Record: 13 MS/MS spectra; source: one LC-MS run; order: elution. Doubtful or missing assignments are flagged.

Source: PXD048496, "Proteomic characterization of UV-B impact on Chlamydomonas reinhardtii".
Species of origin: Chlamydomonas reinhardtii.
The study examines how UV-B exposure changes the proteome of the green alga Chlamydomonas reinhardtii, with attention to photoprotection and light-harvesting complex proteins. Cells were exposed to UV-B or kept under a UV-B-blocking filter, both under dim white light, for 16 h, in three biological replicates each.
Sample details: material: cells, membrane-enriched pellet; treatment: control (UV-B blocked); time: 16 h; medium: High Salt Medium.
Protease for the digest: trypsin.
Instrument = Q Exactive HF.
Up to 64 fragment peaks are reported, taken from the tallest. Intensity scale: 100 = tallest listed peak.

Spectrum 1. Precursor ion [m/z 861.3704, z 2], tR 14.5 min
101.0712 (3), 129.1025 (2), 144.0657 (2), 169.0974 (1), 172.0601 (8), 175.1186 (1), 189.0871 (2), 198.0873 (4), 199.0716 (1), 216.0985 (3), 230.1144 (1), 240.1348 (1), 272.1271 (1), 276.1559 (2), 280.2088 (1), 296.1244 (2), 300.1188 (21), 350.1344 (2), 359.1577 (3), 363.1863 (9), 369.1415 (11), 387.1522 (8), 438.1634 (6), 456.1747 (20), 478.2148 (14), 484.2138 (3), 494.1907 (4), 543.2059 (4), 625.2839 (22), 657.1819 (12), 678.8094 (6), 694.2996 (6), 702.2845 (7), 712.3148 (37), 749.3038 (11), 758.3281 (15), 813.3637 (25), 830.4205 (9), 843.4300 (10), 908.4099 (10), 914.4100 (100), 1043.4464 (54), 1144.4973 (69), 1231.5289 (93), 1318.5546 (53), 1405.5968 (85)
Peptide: not identified
Precursor neutral mass: 1720.726 Da

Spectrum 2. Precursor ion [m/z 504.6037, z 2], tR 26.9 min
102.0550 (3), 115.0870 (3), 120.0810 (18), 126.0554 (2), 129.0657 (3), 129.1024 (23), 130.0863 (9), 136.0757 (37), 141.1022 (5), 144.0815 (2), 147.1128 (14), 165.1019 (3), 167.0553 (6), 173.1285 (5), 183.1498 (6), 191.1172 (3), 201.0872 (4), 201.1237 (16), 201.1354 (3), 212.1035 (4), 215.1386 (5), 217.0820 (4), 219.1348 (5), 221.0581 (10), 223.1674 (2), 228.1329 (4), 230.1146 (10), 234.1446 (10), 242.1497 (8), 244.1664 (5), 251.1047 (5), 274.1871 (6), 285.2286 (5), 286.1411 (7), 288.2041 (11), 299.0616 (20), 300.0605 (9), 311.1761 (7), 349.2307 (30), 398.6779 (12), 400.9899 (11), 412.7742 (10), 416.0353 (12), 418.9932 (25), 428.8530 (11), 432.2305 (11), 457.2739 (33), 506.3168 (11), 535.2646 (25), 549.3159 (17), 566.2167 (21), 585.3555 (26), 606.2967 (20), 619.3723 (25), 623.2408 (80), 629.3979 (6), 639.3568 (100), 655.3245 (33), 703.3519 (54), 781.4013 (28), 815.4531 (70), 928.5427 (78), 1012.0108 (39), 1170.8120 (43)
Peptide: no peptide assigned
Precursor neutral mass: 1007.193 Da

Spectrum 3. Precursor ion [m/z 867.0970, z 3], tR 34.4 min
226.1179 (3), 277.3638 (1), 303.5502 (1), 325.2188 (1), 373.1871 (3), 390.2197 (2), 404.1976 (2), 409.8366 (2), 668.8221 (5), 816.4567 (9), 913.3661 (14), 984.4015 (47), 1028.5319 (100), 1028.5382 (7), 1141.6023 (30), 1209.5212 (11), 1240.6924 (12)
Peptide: unassigned
Precursor neutral mass: 2598.269 Da

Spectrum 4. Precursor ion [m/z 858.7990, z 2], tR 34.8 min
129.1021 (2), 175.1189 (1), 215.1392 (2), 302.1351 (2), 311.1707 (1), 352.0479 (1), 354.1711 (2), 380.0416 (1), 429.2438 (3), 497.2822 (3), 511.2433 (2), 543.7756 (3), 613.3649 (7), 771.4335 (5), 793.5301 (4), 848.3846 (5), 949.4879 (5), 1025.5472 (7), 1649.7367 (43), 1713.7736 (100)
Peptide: unknown
Precursor neutral mass: 1715.583 Da

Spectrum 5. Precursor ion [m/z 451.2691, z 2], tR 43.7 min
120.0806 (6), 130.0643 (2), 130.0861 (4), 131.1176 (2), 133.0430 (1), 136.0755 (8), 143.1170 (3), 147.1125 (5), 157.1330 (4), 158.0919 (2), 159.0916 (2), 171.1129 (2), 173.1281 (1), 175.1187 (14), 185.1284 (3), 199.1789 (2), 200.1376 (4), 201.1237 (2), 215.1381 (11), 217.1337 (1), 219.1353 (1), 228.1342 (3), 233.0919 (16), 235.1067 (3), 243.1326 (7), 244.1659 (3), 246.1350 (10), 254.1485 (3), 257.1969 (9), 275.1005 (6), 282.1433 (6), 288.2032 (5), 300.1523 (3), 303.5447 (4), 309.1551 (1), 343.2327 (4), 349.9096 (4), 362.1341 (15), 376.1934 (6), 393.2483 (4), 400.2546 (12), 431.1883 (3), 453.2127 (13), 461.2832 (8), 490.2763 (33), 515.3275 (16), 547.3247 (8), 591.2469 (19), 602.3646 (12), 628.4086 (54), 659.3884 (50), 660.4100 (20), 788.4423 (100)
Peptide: IC[Carbamidomethyl]LNILR - probable
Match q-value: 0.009
From protein: UBC core domain-containing protein (CHLRE_08g370850v5, A0A2K3DH96)
Precursor neutral mass: 900.524 Da
Labelled peaks:
y1	175.1187
y2	288.2032
y4	515.3275
y5	628.4086
y6	788.4423
y1-NH3	158.0919
C(cam) immonium	133.0430

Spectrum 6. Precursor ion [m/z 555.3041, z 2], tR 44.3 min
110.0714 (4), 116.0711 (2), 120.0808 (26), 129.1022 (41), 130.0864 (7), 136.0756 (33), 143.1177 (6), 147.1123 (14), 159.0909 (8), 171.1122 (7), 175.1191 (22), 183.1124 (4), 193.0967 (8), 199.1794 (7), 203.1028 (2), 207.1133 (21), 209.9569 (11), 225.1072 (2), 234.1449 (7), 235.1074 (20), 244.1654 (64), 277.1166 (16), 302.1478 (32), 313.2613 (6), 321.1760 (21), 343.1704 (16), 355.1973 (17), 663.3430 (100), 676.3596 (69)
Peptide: YALVWGVSSK - probable
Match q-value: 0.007
From protein: Uncharacterized protein (CHLRE_01g058886v5, A0A2K3E8F6)
Precursor neutral mass: 1108.594 Da
Labelled peaks:
y1	147.1123
y2	234.1449
y3	321.1760
y6	663.3430
b2	235.1074
y1-H2O	129.1022
y1-NH3	130.0864
a2	207.1133
Y immonium	136.0756
W immonium	159.0909

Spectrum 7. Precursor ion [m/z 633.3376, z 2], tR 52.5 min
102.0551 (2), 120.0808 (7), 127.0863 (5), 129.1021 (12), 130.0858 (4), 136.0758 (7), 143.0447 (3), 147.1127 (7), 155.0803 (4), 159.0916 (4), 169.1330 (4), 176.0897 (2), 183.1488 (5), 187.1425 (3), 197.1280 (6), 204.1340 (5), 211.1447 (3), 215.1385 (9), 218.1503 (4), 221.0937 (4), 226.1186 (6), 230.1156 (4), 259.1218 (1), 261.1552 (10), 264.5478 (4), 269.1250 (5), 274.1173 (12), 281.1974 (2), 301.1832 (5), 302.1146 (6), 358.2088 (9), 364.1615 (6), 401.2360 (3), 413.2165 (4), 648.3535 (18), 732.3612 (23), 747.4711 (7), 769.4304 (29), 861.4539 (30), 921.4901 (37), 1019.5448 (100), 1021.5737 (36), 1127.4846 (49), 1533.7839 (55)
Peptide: not identified
Precursor neutral mass: 1264.661 Da

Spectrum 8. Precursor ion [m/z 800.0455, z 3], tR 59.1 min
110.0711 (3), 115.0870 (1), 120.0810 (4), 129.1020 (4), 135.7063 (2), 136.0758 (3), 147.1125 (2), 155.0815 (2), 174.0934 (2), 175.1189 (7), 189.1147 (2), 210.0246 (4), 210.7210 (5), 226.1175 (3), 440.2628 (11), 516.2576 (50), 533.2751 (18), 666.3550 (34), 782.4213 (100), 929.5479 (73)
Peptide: none found
Precursor neutral mass: 2397.115 Da

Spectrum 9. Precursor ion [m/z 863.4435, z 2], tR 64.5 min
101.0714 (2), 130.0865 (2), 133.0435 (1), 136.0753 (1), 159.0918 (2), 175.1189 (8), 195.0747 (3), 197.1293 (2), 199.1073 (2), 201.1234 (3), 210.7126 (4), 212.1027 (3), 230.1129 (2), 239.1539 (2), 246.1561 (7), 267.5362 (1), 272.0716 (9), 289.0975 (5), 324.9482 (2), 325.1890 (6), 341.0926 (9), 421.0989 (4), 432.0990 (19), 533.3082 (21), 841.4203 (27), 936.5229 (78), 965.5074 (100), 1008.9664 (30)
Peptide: no confident match
Precursor neutral mass: 1724.872 Da

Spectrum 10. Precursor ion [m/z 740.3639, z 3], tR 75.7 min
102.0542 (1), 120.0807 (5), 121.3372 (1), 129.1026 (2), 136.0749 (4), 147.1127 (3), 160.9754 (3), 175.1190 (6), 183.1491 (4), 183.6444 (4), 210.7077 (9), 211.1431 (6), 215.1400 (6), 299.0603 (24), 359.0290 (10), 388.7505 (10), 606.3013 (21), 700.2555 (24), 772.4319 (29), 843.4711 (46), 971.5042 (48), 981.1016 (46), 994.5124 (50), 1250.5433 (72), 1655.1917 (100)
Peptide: not identified
Precursor neutral mass: 2218.070 Da

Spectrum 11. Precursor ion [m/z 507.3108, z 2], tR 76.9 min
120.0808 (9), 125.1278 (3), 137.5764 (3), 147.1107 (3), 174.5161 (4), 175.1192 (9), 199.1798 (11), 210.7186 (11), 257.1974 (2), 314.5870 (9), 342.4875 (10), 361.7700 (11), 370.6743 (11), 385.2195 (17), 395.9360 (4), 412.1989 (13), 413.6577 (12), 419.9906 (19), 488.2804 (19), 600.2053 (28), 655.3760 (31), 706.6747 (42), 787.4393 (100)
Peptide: LLLWEALR - possible
Precursor neutral mass: 1012.607 Da
Labelled peaks:
y1	175.1192
y4	488.2804
y6	787.4393
b5	655.3760
y6-H2O++	385.2195
a2	199.1798

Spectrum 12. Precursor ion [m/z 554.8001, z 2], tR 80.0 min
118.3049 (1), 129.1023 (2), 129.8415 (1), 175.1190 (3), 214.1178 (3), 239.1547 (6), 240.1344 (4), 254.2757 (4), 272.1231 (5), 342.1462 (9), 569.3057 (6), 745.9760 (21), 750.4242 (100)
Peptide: NPFPLFFAR - possible
Precursor neutral mass: 1107.586 Da
Labelled peaks:
y1	175.1190
y6	750.4242
b5	569.3057
b3-NH3	342.1462

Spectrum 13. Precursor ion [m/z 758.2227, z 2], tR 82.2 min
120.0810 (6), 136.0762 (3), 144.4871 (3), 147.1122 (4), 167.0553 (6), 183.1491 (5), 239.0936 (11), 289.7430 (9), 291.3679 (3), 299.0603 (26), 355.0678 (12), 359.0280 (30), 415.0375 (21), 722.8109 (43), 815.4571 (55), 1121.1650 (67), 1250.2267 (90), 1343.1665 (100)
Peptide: unassigned
Precursor neutral mass: 1514.431 Da